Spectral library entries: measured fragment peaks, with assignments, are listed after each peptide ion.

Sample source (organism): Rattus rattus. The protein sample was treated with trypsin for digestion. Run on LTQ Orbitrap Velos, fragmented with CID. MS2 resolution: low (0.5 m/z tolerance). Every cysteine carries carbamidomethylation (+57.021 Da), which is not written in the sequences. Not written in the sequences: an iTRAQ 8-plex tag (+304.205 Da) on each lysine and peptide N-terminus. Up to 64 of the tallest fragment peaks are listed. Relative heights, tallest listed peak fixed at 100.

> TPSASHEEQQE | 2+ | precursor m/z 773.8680
• [1141.54,100] "y10"
• [700.59,96] "b10^2"
• [636.28,55]
• [388.37,55]
• [406.36,52] "b1"
• [691.59,50]
• [1142.55,47] "y10 13C"
• [572.44,32] "b3-H2O or b8^2"
• [627.52,31]
• [1143.61,30]
• [1014.62,30] "b7"
• [644.93,29]
• [885.58,27] "b6"
• [1242.50,26]
• [886.54,23]
• [636.96,21]
• [748.36,20] "b5"
• [362.37,20]
• [1124.55,20] "y10-NH3"
• [994.50,18]
• [867.59,18] "b6-H2O"
• [730.61,18]
• [507.86,17] "b7^2"
• [799.45,17] "y6"
• [1271.65,17] "b9"
• [661.37,16] "b4"
• [1243.55,16]
• [738.32,16]
• [1123.59,13] "y10-H2O"
• [682.67,13]
• [866.35,12]
• [1125.57,12] "y10-NH3 13C"
• [715.82,12]
• [563.48,12]
• [387.30,12] "y3-NH3"
• [386.30,11] "y3-H2O"
• [258.18,11] "y2-H2O"
• [643.46,11] "b4-H2O"
• [1015.61,10] "b7 13C"
• [1144.64,10]
• [729.50,9]
• [692.58,9]
• [747.10,9]
• [609.35,9]
• [498.57,8]
• [369.23,8]
• [1225.55,8]
• [996.57,8] "b7-H2O"
• [739.42,8]
• [686.45,8]
• [1272.64,7] "b9 13C"
• [613.53,7]
• [995.50,7]
• [1253.63,7] "b9-H2O"
• [737.37,7]
• [259.16,7]
• [622.24,7]
• [1044.46,6] "y9"
• [716.61,6]
• [240.17,6]
• [677.30,6]
• [868.60,6] "b6-H2O 13C"
• [662.45,6]
• [580.83,6]
Posterior probability: 99%

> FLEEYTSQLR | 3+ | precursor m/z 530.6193
• [604.35,100] "y5"
• [452.32,97] "b1"
• [451.34,72]
• [823.49,68] "b4"
• [684.41,64]
• [495.34,59]
• [565.42,59] "b2"
• [598.39,55]
• [503.28,53] "y4"
• [288.33,51] "y2"
• [342.88,43]
• [568.36,41]
• [694.46,39] "b3"
• [502.40,37]
• [599.37,36]
• [587.45,34]
• [749.53,32]
• [416.41,31] "y3"
• [651.75,31] "b8^2"
• [578.70,29]
• [569.67,28]
• [538.26,27]
• [642.65,27]
• [767.55,27] "y6"
• [643.64,25]
• [544.16,25]
• [906.59,24]
• [822.39,22]
• [493.68,22]
• [878.53,20]
• [877.66,20]
• [831.63,20]
• [693.51,19]
• [461.36,19]
• [417.43,18]
• [717.61,18]
• [453.43,18] "b1 13C"
• [876.61,17]
• [718.47,17]
• [472.45,17]
• [434.36,17]
• [586.56,17]
• [708.38,17] "b9^2"
• [505.37,16]
• [412.22,16]
• [504.26,16] "y4 13C"
• [219.23,16]
• [418.46,16]
• [564.39,16]
• [989.57,15]
• [722.45,15]
• [305.32,15]
• [986.57,14] "b5"
• [688.82,14]
• [478.49,14]
• [430.53,14]
• [401.33,14]
• [384.36,14] "y6^2"
• [741.43,13]
• [498.25,13]
• [830.57,13]
• [990.66,13]
• [392.31,13]
• [581.25,13]
Posterior probability: 99%

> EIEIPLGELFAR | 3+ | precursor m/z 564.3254
• [451.94,100] "y8^2"
• [789.57,61] "b4"
• [676.48,39] "b3"
• [902.65,30] "y8"
• [692.47,22] "y6"
• [790.54,15] "b4 13C"
• [903.61,12] "y8 13C"
• [650.15,11] "b9^2"
• [443.98,10] "b5^2"
• [393.34,10] "y3"
• [723.67,8] "b10^2"
• [395.44,8] "b4^2"
• [508.51,8] "y9^2"
• [677.49,7] "b3 13C"
• [593.54,6] "b8^2"
• [635.47,6] "y5"
• [693.46,6] "y6 13C"
• [434.44,5] "b1"
• [506.35,5] "y4"
• [788.74,5]
• [759.22,4] "b11^2"
• [500.46,4] "b6^2"
• [805.57,4] "y7"
• [394.55,3]
• [246.23,3] "y2"
• [397.33,3]
• [675.61,3]
• [528.76,3]
• [452.88,3]
• [201.19,2]
• [522.41,2]
• [519.41,2] "a2"
• [771.57,2] "b4-H2O"
• [529.46,2]
• [338.74,2]
• [486.52,2]
• [535.69,2]
• [604.32,2]
• [183.23,2]
• [1185.72,2] "b8"
• [211.19,2]
• [268.25,1]
• [806.58,1] "y7 13C"
• [636.51,1] "y5 13C"
• [1186.69,1] "b8 13C"
• [442.76,1]
• [510.35,1]
• [590.44,1]
• [507.43,1] "y4 13C"
• [999.74,1] "b6"
• [219.28,1]
Posterior probability: 99%